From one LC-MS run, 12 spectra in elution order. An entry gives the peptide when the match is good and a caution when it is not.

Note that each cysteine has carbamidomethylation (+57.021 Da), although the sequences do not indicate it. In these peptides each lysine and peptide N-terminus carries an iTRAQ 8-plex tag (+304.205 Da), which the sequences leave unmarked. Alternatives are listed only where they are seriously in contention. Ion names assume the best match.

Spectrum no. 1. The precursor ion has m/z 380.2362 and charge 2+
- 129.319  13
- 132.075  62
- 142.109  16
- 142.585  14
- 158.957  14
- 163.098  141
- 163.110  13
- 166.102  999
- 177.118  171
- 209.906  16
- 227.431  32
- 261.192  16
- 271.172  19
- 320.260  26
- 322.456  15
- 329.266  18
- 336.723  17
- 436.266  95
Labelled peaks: no assignments
ID: unassigned

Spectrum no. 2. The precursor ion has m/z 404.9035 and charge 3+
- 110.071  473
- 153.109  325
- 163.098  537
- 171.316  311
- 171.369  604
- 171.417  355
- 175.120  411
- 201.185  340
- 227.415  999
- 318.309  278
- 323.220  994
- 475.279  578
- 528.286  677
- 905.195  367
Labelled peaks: no assignments
ID: no reliable match

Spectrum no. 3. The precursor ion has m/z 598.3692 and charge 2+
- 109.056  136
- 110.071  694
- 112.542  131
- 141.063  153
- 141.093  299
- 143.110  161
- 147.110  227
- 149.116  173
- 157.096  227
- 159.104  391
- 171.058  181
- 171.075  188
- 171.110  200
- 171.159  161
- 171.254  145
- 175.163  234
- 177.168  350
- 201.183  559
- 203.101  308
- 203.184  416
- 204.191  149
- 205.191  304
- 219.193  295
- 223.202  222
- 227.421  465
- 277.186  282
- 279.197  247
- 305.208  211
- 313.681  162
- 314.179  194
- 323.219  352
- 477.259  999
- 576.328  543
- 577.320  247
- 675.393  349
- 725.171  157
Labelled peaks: no assignments
ID: no reliable match

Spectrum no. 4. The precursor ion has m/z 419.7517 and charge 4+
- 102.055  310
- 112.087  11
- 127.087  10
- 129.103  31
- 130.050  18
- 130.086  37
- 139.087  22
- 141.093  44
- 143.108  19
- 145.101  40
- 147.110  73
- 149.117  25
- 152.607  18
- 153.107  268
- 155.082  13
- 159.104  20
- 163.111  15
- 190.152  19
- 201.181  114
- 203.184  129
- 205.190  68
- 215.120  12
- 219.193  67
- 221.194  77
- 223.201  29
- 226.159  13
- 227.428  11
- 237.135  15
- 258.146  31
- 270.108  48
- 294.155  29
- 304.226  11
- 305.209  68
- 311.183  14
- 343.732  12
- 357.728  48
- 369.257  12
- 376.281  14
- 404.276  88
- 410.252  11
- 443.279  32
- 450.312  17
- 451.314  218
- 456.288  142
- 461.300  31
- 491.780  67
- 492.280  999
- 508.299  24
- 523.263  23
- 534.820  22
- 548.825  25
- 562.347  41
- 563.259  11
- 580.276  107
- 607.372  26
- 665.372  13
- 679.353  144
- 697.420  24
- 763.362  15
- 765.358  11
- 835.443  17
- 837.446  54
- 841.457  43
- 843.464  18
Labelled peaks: y1 +K 451.314, y1++ 226.159, b1 +V 404.276, b2 +G 461.300, b4++ +PR 357.728, b7++ +PGD 492.280, b8++ +L 548.825, y2-H2O 562.347, b2-H2O 443.279, b4-NH3 697.420, a1 376.281, internal-PGD 270.108, imm E 102.055, imm R-NH3 112.087, intact tag 305.209
ID: VGPRPGDLEK [80%]

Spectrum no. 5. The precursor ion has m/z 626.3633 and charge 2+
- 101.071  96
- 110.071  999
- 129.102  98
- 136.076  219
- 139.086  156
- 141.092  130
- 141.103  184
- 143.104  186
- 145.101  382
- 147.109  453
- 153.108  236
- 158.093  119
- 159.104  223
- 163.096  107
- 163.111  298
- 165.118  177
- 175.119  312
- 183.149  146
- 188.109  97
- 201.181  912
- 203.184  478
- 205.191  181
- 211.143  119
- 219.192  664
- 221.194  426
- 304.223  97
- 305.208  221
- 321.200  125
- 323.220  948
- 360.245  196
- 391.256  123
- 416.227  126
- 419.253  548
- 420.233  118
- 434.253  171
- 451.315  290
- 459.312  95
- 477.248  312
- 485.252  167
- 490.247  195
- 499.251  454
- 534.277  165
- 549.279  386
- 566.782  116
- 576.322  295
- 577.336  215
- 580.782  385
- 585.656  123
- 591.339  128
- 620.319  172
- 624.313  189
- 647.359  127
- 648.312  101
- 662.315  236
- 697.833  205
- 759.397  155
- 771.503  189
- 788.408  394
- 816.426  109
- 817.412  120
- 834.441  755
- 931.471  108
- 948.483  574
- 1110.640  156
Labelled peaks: no assignments
ID: no peptide assigned

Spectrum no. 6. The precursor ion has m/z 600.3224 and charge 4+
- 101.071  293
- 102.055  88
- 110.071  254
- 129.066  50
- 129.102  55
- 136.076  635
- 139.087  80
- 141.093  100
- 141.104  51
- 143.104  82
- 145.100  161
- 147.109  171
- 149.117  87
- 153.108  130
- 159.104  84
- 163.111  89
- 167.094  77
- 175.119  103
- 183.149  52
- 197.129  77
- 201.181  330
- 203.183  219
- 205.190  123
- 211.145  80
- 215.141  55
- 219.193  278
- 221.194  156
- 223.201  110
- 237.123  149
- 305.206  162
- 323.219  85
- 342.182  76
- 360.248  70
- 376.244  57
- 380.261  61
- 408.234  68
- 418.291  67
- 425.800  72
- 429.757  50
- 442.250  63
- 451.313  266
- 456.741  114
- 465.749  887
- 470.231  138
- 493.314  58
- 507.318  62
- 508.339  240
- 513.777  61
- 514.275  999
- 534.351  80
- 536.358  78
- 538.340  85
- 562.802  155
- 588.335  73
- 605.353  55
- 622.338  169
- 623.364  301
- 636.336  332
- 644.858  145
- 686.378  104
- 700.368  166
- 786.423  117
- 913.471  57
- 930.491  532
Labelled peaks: y1 +K 451.313, y2 +G 508.339, y9++ 686.378, b4++ 408.234, b5 +D 930.491, b5++ 465.749, b6++ +P 514.275, b7++ +P 562.802, b8++ +F 636.336, b9++ +Q 700.368, y3-NH3 605.353, b5-NH3 913.471, b5-H2O++ 456.741, internal-PPF 342.182, imm Q 101.071, imm E 102.055, imm Y 136.076
ID: QRPEDPPFQITYNGK [90%]
Bond coverage: 8 of 14; Protein: Fibroblast activation protein alpha (FAP, A0A8C2P1E3); Protein positions: 179-193

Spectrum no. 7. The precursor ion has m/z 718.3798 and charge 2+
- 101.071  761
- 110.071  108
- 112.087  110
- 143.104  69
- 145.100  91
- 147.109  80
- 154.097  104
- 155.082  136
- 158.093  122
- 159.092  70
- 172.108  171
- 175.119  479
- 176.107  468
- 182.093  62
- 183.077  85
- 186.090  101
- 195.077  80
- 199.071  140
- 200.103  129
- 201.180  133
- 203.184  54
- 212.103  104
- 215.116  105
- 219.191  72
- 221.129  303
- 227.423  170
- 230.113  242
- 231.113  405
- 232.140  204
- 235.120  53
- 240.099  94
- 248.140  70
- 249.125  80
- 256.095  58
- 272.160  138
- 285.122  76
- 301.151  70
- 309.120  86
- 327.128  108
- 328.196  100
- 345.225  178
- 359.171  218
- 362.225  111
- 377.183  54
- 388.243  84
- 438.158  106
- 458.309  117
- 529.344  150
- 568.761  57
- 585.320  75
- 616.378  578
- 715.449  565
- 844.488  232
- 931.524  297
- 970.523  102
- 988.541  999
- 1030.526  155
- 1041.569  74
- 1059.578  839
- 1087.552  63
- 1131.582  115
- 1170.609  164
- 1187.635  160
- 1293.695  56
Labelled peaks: no assignments
ID: no reliable match

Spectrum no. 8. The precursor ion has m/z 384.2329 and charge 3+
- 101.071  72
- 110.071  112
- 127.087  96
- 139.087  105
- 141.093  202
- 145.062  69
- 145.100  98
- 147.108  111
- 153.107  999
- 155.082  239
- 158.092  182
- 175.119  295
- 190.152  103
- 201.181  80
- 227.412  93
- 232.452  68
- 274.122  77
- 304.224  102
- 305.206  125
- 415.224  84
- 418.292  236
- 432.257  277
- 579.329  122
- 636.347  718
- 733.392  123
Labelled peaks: y1 +R 175.119, y4 +SGL 432.257, y5 +F 579.329, y6 +G 636.347, y7 +P 733.392, b1 +L 418.292, y1-NH3 158.092, y4-NH3 415.224, internal-PG-CO 127.087, internal-SG 145.062, internal-PG 155.082
ID: LPGFSGLR [95%]
Bond coverage: 5 of 7; Protein: Platelet-derived growth factor receptor beta (PDGFRB, A0A8C2NBM8); Protein positions: 1039-1046

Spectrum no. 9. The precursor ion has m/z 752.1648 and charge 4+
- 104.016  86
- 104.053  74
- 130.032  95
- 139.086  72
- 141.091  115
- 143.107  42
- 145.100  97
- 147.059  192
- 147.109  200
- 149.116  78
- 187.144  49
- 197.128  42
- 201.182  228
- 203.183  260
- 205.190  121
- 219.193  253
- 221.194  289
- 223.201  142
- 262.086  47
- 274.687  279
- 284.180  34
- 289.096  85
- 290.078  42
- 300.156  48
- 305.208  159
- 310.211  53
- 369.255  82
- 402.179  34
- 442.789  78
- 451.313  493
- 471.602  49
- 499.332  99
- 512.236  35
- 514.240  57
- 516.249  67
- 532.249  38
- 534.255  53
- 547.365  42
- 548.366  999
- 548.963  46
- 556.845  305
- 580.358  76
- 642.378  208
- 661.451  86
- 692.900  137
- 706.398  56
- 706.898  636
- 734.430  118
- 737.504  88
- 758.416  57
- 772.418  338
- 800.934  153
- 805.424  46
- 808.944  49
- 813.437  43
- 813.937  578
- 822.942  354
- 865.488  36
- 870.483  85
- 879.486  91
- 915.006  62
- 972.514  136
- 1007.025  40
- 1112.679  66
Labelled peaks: no assignments
ID: not identified

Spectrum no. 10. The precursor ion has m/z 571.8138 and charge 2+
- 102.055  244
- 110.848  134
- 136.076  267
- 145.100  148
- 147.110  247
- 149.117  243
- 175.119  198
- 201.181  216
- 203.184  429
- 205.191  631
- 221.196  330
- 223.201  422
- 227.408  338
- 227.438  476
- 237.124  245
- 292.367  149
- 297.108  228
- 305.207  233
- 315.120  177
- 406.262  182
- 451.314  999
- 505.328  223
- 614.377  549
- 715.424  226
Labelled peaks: no assignments
ID: unknown

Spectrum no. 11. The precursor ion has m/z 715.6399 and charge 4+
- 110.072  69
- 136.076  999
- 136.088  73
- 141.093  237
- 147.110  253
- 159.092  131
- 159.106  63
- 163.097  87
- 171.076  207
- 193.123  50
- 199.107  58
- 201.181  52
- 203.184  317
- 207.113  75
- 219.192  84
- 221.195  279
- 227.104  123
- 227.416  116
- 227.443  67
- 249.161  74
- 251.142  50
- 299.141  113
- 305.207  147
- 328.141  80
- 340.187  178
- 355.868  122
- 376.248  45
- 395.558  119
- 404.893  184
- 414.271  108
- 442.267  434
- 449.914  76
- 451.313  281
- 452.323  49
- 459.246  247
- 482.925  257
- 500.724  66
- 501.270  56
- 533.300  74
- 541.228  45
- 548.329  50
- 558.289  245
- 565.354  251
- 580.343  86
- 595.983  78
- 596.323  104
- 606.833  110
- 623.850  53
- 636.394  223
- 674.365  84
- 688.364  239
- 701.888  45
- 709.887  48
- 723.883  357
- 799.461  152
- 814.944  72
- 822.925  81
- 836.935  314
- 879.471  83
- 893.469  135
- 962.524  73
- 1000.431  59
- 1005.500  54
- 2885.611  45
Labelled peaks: no assignments
ID: unknown

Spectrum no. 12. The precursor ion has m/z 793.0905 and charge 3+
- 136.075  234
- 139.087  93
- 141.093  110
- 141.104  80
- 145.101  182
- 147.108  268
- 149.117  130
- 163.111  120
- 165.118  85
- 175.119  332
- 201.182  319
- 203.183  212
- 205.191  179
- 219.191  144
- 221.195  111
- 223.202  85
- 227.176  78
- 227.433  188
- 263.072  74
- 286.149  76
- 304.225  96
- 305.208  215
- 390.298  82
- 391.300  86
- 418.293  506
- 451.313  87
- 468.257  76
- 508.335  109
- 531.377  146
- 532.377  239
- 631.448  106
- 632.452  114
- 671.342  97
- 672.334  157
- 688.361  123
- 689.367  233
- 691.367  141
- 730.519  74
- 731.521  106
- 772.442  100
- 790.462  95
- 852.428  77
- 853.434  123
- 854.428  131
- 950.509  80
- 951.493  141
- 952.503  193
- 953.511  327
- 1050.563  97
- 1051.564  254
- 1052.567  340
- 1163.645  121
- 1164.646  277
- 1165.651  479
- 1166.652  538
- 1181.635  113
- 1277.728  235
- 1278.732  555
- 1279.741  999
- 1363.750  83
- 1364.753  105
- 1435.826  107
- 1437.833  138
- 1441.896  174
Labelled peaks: no assignments
ID: not identified

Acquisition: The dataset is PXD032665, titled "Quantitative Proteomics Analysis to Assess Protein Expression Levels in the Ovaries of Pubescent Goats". Biological source: Capra hircus. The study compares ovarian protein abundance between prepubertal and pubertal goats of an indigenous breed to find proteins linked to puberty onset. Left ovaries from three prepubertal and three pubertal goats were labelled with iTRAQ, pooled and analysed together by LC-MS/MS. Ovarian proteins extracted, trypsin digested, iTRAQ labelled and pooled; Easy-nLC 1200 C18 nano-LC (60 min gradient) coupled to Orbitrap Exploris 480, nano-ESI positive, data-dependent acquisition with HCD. Sample details: strain: Anhui white goat; material: ovary; itraq mix: prepubertal and pubertal ovaries. Proteins were digested with trypsin.